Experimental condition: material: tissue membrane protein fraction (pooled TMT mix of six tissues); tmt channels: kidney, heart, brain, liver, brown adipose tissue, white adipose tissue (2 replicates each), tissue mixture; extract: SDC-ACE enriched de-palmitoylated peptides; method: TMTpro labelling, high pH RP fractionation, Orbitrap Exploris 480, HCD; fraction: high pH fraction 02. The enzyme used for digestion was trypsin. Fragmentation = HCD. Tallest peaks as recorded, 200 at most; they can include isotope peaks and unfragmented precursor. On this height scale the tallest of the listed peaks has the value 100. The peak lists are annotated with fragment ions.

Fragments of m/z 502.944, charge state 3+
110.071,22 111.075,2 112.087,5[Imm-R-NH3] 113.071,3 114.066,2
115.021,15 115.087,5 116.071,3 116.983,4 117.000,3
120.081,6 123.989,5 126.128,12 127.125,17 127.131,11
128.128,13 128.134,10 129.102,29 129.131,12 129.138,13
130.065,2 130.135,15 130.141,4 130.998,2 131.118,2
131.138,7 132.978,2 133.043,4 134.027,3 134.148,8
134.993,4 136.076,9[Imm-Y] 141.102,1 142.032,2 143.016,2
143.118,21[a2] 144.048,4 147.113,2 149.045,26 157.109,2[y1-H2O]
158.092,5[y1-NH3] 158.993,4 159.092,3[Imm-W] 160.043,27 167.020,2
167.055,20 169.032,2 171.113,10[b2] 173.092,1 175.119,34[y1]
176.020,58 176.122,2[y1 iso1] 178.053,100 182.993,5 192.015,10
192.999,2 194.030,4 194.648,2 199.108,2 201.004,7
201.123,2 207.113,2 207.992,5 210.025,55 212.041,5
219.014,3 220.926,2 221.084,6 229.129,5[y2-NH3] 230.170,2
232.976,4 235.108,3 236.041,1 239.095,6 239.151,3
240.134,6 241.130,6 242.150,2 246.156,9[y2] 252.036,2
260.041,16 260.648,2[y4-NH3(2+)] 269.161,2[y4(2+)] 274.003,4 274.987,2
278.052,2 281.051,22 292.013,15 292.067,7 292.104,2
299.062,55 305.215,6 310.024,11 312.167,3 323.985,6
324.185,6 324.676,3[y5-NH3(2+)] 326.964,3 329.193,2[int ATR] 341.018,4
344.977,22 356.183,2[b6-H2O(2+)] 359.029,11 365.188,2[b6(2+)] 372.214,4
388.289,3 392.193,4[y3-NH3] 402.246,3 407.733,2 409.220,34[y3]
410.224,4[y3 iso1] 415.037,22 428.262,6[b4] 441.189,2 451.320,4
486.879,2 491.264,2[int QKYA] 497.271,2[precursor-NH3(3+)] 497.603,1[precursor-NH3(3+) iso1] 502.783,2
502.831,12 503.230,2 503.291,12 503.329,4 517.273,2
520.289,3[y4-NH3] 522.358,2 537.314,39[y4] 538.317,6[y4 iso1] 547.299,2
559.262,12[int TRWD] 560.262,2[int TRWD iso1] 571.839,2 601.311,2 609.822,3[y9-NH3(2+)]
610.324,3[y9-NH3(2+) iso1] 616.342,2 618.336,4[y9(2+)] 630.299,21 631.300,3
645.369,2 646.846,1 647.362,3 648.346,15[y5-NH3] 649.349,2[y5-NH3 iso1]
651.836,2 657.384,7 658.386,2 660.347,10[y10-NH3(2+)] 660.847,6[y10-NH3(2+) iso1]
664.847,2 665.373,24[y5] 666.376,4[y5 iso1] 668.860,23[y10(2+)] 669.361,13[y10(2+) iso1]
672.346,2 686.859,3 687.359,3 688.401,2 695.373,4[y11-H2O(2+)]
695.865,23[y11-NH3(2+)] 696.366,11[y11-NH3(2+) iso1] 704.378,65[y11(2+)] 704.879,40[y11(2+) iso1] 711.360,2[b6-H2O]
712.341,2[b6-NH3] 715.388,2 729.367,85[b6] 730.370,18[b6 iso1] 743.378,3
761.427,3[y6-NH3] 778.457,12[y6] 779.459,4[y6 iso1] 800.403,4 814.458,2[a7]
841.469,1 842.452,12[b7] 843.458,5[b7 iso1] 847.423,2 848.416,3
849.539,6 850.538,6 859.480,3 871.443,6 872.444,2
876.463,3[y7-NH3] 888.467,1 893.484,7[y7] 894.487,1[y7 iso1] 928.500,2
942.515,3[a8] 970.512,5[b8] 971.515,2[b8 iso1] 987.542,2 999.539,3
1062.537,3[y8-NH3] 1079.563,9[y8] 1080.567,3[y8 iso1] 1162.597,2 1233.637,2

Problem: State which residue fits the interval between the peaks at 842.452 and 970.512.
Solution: Peak-to-peak difference 128.060; matches glutamine (Q), residue mass 128.059.

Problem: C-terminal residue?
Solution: R, arginine.

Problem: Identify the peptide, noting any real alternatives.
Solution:
1. VATRWDIQKYAR: confident

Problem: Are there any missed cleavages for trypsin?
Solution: 2 (after R4 and K9).

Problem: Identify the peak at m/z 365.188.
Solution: The peak at m/z 365.188 is assigned to b6(2+), which represents the first 6 residues (VATRWD), charge 2+.